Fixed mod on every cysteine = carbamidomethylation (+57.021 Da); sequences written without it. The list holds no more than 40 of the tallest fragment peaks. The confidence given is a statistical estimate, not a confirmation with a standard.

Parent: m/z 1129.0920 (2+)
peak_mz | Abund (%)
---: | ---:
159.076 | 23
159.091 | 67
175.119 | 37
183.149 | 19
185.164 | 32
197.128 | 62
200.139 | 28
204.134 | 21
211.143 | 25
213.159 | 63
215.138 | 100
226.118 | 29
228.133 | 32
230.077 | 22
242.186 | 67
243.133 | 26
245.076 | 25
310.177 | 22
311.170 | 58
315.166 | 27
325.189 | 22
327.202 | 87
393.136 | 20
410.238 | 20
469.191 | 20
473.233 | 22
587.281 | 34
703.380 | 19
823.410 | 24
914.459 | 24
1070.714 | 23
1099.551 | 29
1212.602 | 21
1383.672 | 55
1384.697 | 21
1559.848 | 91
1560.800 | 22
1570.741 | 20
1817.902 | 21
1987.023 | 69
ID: IVNLTFWGNLANDVINYYK
Reliability: 99%
Formula: C107H157N25O29
Error: +5.1 ppm
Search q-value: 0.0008
From protein: Single-stranded DNA-binding protein (ycf41, A0A6B9XN38)
Species: Phaeodactylum tricornutum
Measured neutral mass: 2256.169 Da
Matched peaks: 310.18 (y(2)) | 473.23 (y(3)) | 587.28 (y(4)) | 914.46 (y(7)) | 1099.55 (y(9)) | 1212.60 (y(10)) | 1383.67 (y(12)) | 1817.90 (y(15)) | 213.16 (b(2)) | 327.20 (b(3)) | 185.16 (a(2)) | 159.09 (imm(W))

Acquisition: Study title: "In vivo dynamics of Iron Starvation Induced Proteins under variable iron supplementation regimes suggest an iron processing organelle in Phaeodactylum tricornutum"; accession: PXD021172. The sample derives from Phaeodactylum tricornutum. Recorded for this sample: material: cells. Protein digestion was performed with trypsin. The peptides were measured on Q Exactive Plus.